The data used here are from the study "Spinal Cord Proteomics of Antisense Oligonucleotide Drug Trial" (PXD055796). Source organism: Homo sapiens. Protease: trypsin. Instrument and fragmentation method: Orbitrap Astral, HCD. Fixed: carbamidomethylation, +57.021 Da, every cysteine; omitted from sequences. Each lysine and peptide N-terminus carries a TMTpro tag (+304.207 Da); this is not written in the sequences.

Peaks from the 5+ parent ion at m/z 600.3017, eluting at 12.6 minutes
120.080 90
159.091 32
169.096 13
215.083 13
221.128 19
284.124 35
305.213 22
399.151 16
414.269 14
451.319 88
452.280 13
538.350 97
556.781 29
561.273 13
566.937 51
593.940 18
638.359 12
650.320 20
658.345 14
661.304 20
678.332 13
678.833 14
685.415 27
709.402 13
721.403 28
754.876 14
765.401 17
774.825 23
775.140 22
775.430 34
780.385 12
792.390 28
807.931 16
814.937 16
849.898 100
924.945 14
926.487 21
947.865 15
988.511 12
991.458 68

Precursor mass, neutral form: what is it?
2996.472 Da, calculated as (m/z − 1.00728) × 5.

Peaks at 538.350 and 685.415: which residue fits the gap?
Peak-to-peak difference 147.065; matches phenylalanine (F), residue mass 147.068.

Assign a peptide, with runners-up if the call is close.
FWAHEHWGLDDPADVMTFSK
Chance of being right: 0.99

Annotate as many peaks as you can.
- 451.32: y(1)
- 538.35: y(2)
- 685.42: y(3)
- 452.28: b(1)
- 638.36: b(2)
- 709.40: b(3)
- 556.78: b(6)^2
- 678.33: b(8)^2
- 792.39: b(10)^2
- 849.90: b(11)^2
- 566.94: b(11)^3
- 991.46: b(14)^2
- 661.30: b(14)^3
- 924.95: b(13)-H2O^2
- 169.10: int. PA
- 284.12: int. DPA
- 399.15: int. DDPA
- 120.08: Imm-F
- 159.09: Imm-W
- 305.21: whole tag
- 678.83: b(8)^2 13C

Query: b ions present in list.
b1, b2, b3, b6, b8, b10, b11 and b14.

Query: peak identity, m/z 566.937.
mz=566.937; ion=b(11)^3; description=the first 11 residues (FWAHEHWGLDD), charge 3+

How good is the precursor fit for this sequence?
Referenced to the computed m/z of 600.3028, the error is -1.8 ppm.